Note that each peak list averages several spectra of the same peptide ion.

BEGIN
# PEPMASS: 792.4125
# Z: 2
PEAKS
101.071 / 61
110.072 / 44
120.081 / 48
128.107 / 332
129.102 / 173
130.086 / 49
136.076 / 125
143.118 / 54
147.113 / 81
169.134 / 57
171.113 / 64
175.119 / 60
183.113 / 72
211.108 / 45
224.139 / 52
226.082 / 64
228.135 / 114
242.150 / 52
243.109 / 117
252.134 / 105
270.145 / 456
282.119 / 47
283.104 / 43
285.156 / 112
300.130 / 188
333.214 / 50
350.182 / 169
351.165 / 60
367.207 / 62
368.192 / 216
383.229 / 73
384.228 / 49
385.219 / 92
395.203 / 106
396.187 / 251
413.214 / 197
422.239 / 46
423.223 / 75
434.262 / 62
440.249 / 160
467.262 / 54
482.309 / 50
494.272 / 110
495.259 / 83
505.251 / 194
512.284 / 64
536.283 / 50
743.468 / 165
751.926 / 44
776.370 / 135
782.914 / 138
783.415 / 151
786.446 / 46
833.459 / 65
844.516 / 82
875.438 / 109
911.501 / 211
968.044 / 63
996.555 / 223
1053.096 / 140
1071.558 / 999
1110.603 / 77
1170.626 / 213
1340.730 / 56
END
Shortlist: {"QN[+0.9840]GIVPVVGVDGWSR": "99%"}
Elemental formula: C70H110N20O22
Matched intensity: 30%
Residues the ladder does not order: Q1-N2, G3-I4, P6-V7, G9-D11, G12-S14
What each peak is: a1 101.071 | y1 175.119 | b2-H2O 226.082 | b3-H2O 283.104 | b4-H2O 396.187 | b5-H2O 495.259 | y4 505.251 | y10^2 536.283 | y7 776.370 | y8 875.438 | y10 1071.558 | y11 1170.626 | y13 1340.730

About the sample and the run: The sample derives from Escherichia coli. The data were collected using HCD fragmentation.